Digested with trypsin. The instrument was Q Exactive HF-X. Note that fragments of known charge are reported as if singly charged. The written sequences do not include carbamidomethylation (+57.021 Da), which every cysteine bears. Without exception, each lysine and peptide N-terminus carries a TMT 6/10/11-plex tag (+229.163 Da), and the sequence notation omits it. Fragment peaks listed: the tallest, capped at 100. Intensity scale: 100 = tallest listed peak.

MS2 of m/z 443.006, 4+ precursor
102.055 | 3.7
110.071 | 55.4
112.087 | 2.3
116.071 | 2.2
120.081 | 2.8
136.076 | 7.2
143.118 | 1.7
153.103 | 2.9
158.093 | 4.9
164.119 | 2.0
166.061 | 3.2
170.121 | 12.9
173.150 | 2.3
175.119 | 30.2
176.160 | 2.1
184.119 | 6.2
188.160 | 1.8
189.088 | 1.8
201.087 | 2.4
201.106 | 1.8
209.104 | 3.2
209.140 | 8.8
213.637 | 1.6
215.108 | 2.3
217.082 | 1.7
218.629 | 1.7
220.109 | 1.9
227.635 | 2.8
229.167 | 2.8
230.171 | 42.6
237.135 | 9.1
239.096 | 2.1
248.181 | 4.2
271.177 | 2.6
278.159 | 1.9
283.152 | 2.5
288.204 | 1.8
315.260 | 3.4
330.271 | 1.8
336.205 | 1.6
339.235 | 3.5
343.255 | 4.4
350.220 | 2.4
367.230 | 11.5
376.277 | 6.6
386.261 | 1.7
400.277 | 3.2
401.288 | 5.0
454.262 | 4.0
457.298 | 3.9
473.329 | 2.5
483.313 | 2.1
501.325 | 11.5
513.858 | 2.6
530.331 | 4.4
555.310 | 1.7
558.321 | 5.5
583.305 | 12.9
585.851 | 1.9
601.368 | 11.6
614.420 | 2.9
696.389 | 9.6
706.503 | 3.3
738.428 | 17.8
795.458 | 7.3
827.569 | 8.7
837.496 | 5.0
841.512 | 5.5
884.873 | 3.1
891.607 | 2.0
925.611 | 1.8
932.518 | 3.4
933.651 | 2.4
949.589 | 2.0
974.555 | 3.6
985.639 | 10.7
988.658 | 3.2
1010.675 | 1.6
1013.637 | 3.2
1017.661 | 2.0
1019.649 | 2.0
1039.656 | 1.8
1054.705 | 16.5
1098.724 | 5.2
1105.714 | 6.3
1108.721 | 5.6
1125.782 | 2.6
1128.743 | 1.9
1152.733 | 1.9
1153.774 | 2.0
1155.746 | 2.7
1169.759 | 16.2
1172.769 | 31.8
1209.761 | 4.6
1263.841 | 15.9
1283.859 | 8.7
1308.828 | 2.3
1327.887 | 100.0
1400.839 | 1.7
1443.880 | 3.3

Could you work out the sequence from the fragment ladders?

The precursor is at m/z 443.006, its charge is 4+, and its neutral mass is 1767.995 Da.

y ladder as read from the C-terminus, with water plus a proton (19.018) as the base:
y1 175.119: +156.101 = R
y2 288.204: +113.085 = L/I
y3 401.288: +113.084 = L/I
y4 530.331: +129.043 = E
y5 601.368: +71.037 = A
y6 738.428: +137.060 = H
y7 837.496: +99.068 = V
y8 974.555: +137.059 = H
The whole peptide (MH+) lies 794.45 above the last y ion, matching a gap that this step does not resolve

b fragments, read from the N-terminus, starting with one proton (1.007):
b1 367.230: +366.223 = H with the terminal +229.16
b2 454.262: +87.032 = S
b3 583.305: +129.043 = E
b4 696.389: +113.084 = L/I
b5 795.458: +99.069 = V
b6 932.518: +137.060 = H

The assignment is HSELVHVHAELLR, and calculation gives its mass as 1767.995 Da. Telling L from I takes more than these masses.

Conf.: 0.99
Explained peaks: 110.071 [imm H]; 230.171 [whole tag]; 175.119 [y(1)]; 738.428 [y(6)]; 583.305 [b(3)]; 601.368 [y(5)]; 367.230 [b(1)]; 696.389 [b(4)]; 795.458 [b(5)]; 184.119 [b(1)²⁺]; 401.288 [y(3)]; 837.496 [y(7)]; 158.093 [y(1)-NH3]; 530.331 [y(4)]; 454.262 [b(2)]; 102.055 [imm E]; 974.555 [y(8)]; 339.235 [a(1)]; 932.518 [b(6)]; 227.635 [b(2)²⁺]; 271.177 [y(2)-NH3]; 283.152 [b(3)-H2O²⁺]; 350.220 [internal-LVH]; 112.087 [imm R-NH3]; 288.204 [y(2)]; 555.310 [a(3)]; 218.629 [b(2)-H2O²⁺]; 336.205 [internal-VHV]